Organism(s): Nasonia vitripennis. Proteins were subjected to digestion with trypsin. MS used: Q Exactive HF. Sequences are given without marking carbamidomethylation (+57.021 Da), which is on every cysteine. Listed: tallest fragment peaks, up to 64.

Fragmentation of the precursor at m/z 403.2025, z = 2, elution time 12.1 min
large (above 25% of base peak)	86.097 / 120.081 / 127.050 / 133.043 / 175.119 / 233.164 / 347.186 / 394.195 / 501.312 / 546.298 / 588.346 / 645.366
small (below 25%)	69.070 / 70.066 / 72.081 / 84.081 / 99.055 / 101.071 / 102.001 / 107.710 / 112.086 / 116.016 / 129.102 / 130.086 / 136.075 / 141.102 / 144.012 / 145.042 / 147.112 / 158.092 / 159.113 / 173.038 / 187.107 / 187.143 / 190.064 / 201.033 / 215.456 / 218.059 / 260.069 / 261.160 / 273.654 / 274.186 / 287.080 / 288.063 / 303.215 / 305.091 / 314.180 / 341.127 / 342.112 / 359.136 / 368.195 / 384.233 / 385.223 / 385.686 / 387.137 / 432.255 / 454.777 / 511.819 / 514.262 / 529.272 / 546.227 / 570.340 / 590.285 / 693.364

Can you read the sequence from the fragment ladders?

Neutral mass 804.390 Da (precursor m/z 403.2025, 2+).

y ions read from the C-terminal end; the starting point is water plus a proton (19.018):
y1 175.119: +156.101 = R
y2 274.186: +99.067 = V
y4 501.312: +227.126 = a gap that fits A + R, or L/I + N, or Q + V (order open)
y5 588.346: +87.034 = S
y6 645.366: +57.020 = G
Remaining mass between the last y ion and MH+: 160.03 = C(+57.02)

Series: b; read from: N-terminus; start: a proton (1.007):
b2 218.059: +217.052 = a gap that fits C(+57.02) + G (order open)
b3 305.091: +87.032 = S

Sequence with mass gaps: CGS(227.126 Da)VR.

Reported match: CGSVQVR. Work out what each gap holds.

227.126 = VQ (calculated 227.127)
Its calculated mass is 804.391 Da, and the precursor gives 804.390.

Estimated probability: 0.99
Peak annotations: {"72.081": "Imm-V", "101.071": "Imm-Q", "112.086": "Imm-R-NH3", "133.043": "a1", "158.092": "y1-NH3", "159.113": "int SV-CO", "175.119": "y1", "187.107": "int SV", "190.064": "a2", "218.059": "b2", "274.186": "y2", "287.080": "b3-H2O", "305.091": "b3", "314.180": "y6-H2O^2+", "384.233": "y3-H2O", "385.223": "y3-NH3", "394.195": "precursor-H2O^2+", "501.312": "y4", "570.340": "y5-H2O", "588.346": "y5", "645.366": "y6"}